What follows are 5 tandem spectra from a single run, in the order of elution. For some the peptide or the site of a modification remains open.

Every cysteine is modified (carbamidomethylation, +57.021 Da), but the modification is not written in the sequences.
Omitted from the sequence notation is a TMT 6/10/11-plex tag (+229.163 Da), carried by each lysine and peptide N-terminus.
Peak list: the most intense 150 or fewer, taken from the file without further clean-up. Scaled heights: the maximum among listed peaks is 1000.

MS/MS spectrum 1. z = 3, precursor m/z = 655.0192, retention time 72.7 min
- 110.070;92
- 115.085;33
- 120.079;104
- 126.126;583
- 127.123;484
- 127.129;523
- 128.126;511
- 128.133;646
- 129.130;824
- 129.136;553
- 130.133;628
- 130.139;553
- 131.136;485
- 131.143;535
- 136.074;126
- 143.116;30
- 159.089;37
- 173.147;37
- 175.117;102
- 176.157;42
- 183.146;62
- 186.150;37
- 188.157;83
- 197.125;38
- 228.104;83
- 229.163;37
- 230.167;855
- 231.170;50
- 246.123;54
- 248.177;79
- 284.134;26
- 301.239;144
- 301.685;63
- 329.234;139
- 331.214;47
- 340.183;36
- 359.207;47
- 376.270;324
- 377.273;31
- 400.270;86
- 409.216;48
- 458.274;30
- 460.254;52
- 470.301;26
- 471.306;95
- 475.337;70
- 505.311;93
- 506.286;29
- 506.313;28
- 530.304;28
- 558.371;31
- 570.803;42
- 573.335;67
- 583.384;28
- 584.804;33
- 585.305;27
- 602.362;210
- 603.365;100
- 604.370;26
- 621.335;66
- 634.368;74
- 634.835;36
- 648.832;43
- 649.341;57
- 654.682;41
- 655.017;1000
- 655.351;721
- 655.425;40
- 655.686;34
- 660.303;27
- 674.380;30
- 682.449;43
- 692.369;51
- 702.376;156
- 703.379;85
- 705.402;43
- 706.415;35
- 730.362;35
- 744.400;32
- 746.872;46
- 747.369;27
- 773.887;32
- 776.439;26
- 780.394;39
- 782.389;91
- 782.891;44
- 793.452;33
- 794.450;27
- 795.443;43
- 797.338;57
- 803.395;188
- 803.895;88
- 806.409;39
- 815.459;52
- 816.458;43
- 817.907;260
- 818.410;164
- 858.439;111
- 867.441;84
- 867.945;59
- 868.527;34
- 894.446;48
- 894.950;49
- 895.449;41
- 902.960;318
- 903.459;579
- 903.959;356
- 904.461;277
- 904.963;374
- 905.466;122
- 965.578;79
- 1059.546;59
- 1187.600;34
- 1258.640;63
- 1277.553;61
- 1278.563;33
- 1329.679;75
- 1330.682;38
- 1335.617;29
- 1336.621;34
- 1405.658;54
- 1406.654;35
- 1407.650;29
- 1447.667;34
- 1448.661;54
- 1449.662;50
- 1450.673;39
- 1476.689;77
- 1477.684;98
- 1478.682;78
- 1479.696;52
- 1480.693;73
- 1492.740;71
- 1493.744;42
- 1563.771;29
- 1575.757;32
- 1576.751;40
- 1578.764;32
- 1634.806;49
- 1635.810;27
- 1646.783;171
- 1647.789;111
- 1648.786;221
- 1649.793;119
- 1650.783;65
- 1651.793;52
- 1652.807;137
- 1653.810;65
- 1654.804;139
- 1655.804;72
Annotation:
126.126  reporter
127.123  reporter
127.129  reporter
128.126  reporter
128.133  reporter
129.130  reporter
129.136  reporter
130.133  reporter
130.139  reporter
131.136  reporter
131.143  reporter
136.074  imm. Y
230.167  intact tag
231.170  intact tag isotope
301.239  a1
329.234  b1
376.270  y1
377.273  y1 isotope
400.270  b2
471.306  b3
634.368  b4
649.341  p-NH3 3+
655.017  p 3+
655.351  p 3+ isotope
655.686  p 3+ 2nd isotope
705.402  b5
746.872  y10 2+
747.369  y10 2+ isotope
776.439  b6
782.389  y11 2+
782.891  y11 2+ isotope
795.443  y4
817.907  y12 2+
818.410  y12 2+ isotope
1059.546  y6
1187.600  y7
1258.640  y8
1329.679  y9
1330.682  y9 isotope
1492.740  y10
1493.744  y10 isotope
1563.771  y11
1634.806  y12
1635.810  y12 isotope
Suggested sequence: VAAYAAQLEQYQK with a sodium ion in place of a proton (+21.982 Da) (unlocalised) - good

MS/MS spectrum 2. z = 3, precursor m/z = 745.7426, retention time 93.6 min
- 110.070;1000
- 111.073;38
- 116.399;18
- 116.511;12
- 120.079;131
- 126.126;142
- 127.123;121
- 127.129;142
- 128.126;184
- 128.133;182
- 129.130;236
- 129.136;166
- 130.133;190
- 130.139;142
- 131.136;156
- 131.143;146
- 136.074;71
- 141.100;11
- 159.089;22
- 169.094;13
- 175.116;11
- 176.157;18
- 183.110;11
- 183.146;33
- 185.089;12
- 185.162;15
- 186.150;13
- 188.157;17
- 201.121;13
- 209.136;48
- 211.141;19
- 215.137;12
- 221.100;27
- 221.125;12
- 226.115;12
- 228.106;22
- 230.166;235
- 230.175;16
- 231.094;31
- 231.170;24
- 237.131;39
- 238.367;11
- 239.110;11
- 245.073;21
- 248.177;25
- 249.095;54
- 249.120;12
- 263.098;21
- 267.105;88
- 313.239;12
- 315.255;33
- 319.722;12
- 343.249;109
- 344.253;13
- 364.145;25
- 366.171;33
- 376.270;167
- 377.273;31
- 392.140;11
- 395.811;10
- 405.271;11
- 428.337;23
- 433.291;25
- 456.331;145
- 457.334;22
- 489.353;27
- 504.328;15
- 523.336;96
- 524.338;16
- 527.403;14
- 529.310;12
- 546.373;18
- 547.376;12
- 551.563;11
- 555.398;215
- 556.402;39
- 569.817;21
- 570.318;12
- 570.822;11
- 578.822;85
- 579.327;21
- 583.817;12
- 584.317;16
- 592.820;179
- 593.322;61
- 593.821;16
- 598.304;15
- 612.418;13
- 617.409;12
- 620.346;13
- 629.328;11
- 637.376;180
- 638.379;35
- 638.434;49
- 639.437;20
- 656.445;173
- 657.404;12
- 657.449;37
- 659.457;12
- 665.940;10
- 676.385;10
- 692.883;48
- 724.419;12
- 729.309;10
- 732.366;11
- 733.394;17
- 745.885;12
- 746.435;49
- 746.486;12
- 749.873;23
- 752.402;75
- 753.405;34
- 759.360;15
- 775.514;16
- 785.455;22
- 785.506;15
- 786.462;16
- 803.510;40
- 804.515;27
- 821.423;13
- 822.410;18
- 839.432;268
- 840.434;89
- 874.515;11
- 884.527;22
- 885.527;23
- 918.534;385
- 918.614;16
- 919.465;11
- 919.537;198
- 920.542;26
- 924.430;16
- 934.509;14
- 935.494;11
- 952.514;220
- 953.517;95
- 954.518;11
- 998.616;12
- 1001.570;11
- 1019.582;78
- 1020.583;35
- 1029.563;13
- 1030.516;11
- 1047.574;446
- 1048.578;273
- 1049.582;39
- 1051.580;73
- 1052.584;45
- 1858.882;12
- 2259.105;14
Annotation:
110.070  imm. H
111.073  imm. H isotope
120.079  imm. F
126.126  reporter
127.123  reporter
127.129  reporter
128.126  reporter
128.133  reporter
129.130  reporter
129.136  reporter
130.133  reporter
130.139  reporter
131.136  reporter
131.143  reporter
183.110  int VT-H2O
201.121  int VT
209.136  int HV-CO
221.125  int TF-CO
230.166  intact tag
231.170  intact tag isotope
237.131  int HV
239.110  int EH-CO
245.073  int DE
249.095  int EH-H2O
249.120  int TF
263.098  int FD
267.105  int EH
315.255  a1
343.249  b1
344.253  b1 isotope
364.145  int TFD
366.171  int EHV
376.270  y1
377.273  y1 isotope
392.140  int FDE
428.337  a2
456.331  b2
457.334  b2 isotope
523.336  y2
524.338  y2 isotope
527.403  a3
555.398  b3
556.402  b3 isotope
583.817  b8-H2O 2+
584.317  b8-H2O 2+ isotope
592.820  b8 2+
593.322  b8 2+ isotope
593.821  b8 2+ 2nd isotope
620.346  y3-NH3
637.376  y3
638.379  y3 isotope
638.434  b4-H2O
639.437  b4-H2O isotope
656.445  b4
657.449  b4 isotope
752.402  y4
753.405  y4 isotope
775.514  a5
785.506  b5-H2O
803.510  b5
804.515  b5 isotope
821.423  y5-H2O
822.410  y5-NH3
839.432  y5
840.434  y5 isotope
918.534  b6
919.537  b6 isotope
920.542  b6 2nd isotope
934.509  y6-H2O
935.494  y6-NH3
952.514  y6
953.517  y6 isotope
954.518  y6 2nd isotope
1019.582  a7
1020.583  a7 isotope
1029.563  b7-H2O
1047.574  b7
1048.578  b7 isotope
1049.582  b7 2nd isotope
1051.580  y7
1052.584  y7 isotope
Suggested sequence: LIVTFDEHVISN(deam)NFK - firm

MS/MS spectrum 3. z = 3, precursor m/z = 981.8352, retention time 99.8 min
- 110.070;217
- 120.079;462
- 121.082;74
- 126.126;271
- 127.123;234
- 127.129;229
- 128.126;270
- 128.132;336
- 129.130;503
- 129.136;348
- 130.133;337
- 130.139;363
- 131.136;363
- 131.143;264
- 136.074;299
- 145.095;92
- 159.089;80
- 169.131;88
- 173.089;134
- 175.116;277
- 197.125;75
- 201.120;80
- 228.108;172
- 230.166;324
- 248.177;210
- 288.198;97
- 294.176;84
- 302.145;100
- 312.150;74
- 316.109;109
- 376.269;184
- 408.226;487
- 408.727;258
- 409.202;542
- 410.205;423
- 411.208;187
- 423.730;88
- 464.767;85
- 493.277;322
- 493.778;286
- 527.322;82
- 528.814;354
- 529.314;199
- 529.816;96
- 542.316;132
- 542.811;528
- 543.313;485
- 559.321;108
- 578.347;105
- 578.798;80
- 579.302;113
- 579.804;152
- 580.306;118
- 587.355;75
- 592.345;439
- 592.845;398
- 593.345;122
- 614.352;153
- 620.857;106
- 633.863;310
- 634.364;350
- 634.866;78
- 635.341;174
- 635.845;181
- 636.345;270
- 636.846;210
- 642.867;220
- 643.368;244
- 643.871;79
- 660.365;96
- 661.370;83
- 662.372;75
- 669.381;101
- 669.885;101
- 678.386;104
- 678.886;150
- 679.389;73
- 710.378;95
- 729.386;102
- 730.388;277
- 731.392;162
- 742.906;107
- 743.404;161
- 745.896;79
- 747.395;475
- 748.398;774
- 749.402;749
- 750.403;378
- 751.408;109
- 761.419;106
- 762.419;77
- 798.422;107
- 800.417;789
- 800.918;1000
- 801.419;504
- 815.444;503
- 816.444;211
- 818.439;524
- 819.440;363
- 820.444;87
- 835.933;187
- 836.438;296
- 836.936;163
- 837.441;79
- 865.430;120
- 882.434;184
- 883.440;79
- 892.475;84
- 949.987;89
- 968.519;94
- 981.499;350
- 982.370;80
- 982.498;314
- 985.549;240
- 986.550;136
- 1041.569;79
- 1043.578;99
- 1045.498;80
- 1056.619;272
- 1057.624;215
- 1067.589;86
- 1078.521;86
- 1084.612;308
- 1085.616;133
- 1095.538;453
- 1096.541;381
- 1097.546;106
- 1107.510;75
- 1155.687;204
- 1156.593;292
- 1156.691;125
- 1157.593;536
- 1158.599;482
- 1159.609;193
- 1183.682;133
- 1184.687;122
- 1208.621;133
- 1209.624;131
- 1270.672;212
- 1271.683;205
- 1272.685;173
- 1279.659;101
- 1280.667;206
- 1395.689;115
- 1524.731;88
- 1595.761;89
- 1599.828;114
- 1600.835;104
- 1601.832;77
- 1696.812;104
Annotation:
120.079  imm. F
121.082  imm. F isotope
126.126  reporter
127.123  reporter
127.129  reporter
128.126  reporter
128.132  reporter
129.130  reporter
129.136  reporter
130.133  reporter
130.139  reporter
131.136  reporter
131.143  reporter
136.074  imm. Y
175.116  y1
230.166  intact tag
288.198  y2
316.109  int AED
408.226  b5 2+
408.727  b5 2+ isotope
464.767  b6 2+
493.277  b7 2+
493.778  b7 2+ isotope
527.322  y5-CH4SO
542.811  b8 2+
543.313  b8 2+ isotope
592.345  b9 2+
592.845  b9 2+ isotope
593.345  b9 2+ 2nd isotope
614.352  y6-CH4SO
633.863  b10-H2O 2+
634.364  b10-H2O 2+ isotope
634.866  b10-H2O 2+ 2nd isotope
642.867  b10 2+
643.368  b10 2+ isotope
643.871  b10 2+ 2nd isotope
669.381  b11-H2O 2+
669.885  b11-H2O 2+ isotope
678.386  b11 2+
678.886  b11 2+ isotope
679.389  b11 2+ 2nd isotope
742.906  b12 2+
743.404  b12 2+ isotope
761.419  y7-CH4SO
762.419  y7-CH4SO isotope
798.422  b5-NH3
800.417  b13 2+
800.918  b13 2+ isotope
801.419  b13 2+ 2nd isotope
815.444  b5
816.444  b5 isotope
818.439  y8-CH4SO
819.440  y8-CH4SO isotope
820.444  y8-CH4SO 2nd isotope
835.933  b14 2+
836.438  b14 2+ isotope
836.936  b14 2+ 2nd isotope
837.441  b14 2+ 3rd isotope
882.434  y8
883.440  y8 isotope
892.475  b15 2+
968.519  b7-NH3
981.499  p 3+
985.549  b7
986.550  b7 isotope
1045.498  y9
1056.619  a8
1057.624  a8 isotope
1067.589  b8-NH3
1084.612  b8
1085.616  b8 isotope
1095.538  y10-CH4SO
1096.541  y10-CH4SO isotope
1097.546  y10-CH4SO 2nd isotope
1155.687  a9
1156.691  a9 isotope
1183.682  b9
1184.687  b9 isotope
1208.621  y11-CH4SO
1209.624  y11-CH4SO isotope
1279.659  y12-CH4SO
1280.667  y12-CH4SO isotope
1599.828  b13
1600.835  b13 isotope
1601.832  b13 2nd isotope
Suggested sequence: NRTVDIGVVTAEDALNYGFSGVM(ox)LR picked at isotope +1 - good

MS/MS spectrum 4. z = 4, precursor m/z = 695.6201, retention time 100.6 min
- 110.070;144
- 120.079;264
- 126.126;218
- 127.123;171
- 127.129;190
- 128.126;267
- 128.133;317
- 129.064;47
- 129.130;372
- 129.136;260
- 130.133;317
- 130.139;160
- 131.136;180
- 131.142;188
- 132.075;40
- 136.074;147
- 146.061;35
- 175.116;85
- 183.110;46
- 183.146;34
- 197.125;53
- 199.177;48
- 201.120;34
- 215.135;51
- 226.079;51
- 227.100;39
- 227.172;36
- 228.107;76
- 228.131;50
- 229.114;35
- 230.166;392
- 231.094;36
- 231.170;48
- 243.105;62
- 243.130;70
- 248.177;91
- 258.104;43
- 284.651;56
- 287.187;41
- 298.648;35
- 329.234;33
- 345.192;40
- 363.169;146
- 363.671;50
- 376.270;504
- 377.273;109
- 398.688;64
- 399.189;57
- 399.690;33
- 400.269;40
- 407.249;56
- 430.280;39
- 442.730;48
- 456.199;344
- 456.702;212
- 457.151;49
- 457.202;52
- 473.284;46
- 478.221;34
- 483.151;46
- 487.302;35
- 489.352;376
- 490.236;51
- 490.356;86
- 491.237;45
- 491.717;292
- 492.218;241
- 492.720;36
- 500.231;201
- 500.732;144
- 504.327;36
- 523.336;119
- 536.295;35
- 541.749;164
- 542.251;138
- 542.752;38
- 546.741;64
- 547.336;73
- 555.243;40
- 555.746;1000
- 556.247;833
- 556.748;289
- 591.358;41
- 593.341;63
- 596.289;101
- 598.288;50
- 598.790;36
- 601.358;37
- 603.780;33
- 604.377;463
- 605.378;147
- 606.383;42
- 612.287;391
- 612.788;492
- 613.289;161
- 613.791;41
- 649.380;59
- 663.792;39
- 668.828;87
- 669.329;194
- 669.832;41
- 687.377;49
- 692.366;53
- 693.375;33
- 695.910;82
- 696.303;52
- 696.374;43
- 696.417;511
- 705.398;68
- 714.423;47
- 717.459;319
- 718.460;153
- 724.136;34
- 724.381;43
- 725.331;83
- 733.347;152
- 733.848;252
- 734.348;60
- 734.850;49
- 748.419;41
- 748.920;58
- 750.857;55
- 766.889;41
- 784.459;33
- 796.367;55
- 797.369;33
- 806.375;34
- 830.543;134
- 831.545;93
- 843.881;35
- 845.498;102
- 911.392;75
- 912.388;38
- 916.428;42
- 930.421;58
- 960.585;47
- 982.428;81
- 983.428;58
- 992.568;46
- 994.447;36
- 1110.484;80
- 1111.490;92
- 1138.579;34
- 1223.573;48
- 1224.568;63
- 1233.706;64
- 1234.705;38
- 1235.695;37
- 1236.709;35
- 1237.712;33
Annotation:
110.070  imm. H
126.126  reporter
127.123  reporter
127.129  reporter
128.126  reporter
128.133  reporter
129.130  reporter
129.136  reporter
130.133  reporter
130.139  reporter
131.136  reporter
131.142  reporter
199.177  int IL-CO
201.120  int LN(deam)-CO
215.135  int LE-CO
227.172  int IL
229.114  int LN(deam)
230.166  intact tag
231.170  intact tag isotope
243.130  int LE
258.104  int ADA
298.648  b4 2+
345.192  b1
363.169  b5 2+
363.671  b5 2+ isotope
376.270  y1
377.273  y1 isotope
398.688  b6 2+
399.189  b6 2+ isotope
399.690  b6 2+ 2nd isotope
456.199  b7 2+
456.702  b7 2+ isotope
457.202  b7 2+ 2nd isotope
489.352  y2
490.356  y2 isotope
491.717  b8 2+
492.218  b8 2+ isotope
492.720  b8 2+ 2nd isotope
546.741  b9-H2O 2+
555.746  b9 2+
556.247  b9 2+ isotope
556.748  b9 2+ 2nd isotope
596.289  b4
604.377  y3
605.378  y3 isotope
606.383  y3 2nd isotope
612.287  b10 2+
612.788  b10 2+ isotope
613.289  b10 2+ 2nd isotope
613.791  b10 2+ 3rd isotope
668.828  b11 2+
717.459  y4
718.460  y4 isotope
725.331  b5
733.347  b12 2+
733.848  b12 2+ isotope
734.348  b12 2+ 2nd isotope
734.850  b12 2+ 3rd isotope
796.367  b6
797.369  b6 isotope
830.543  y5
831.545  y5 isotope
911.392  b7
912.388  b7 isotope
982.428  b8
983.428  b8 isotope
1110.484  b9
1111.490  b9 isotope
1223.573  b10
1224.568  b10 isotope
Suggested sequence: N(deam)GGHEADAQILELN(deam)QQLLDLK - tentative; or N(deam)GGHEADAQILELNQQLLDLK picked at isotope +1 - tentative; or N(deam)GGHEADAQILELNQ(deam)QLLDLK - speculative; or N(deam)GGHEADAQILELNQQ(deam)LLDLK - speculative

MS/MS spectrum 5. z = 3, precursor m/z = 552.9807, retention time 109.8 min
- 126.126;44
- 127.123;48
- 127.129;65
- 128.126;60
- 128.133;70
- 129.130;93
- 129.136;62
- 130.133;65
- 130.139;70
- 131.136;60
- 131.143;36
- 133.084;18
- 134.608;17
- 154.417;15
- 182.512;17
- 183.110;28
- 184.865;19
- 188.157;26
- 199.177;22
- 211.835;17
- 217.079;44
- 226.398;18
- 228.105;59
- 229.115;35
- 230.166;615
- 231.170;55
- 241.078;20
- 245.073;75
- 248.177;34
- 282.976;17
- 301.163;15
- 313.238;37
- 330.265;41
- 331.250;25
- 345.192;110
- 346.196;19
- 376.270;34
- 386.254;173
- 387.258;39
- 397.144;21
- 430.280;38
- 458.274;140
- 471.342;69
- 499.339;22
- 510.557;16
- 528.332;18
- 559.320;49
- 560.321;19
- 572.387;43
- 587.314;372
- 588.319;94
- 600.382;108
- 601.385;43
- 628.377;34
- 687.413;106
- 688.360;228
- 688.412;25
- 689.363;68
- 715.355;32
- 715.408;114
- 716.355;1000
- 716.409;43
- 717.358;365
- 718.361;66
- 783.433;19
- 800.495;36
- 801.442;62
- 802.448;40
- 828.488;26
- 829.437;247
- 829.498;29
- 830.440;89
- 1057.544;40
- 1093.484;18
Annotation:
126.126  reporter
127.123  reporter
127.129  reporter
128.126  reporter
128.133  reporter
129.130  reporter
129.136  reporter
130.133  reporter
130.139  reporter
131.136  reporter
131.143  reporter
229.115  int ID
230.166  intact tag
231.170  intact tag isotope
345.192  b1
346.196  b1 isotope
376.270  y1
430.280  a2
458.274  b2
471.342  y2-H2O
559.320  a3
560.321  a3 isotope
587.314  b3
588.319  b3 isotope
600.382  y3
601.385  y3 isotope
688.360  a4
689.363  a4 isotope
715.408  y4
716.355  b4
716.409  y4 isotope
717.358  b4 isotope
718.361  b4 2nd isotope
801.442  a5
802.448  a5 isotope
828.488  y5
829.437  b5
830.440  b5 isotope
1057.544  b7
Suggested sequence: DIEEIIDE(-h2o)LK - tentative

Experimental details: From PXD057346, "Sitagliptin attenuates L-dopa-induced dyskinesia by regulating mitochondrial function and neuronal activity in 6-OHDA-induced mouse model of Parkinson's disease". The sample originates from Mus musculus. Experimental condition: run type: fraction series; material: striatum; mixed conditions: vehicle + L-dopa and sitagliptin + L-dopa; fraction: fraction 09. The peptides come from proteins digested with trypsin. Run on Orbitrap Exploris 240, fragmented with HCD.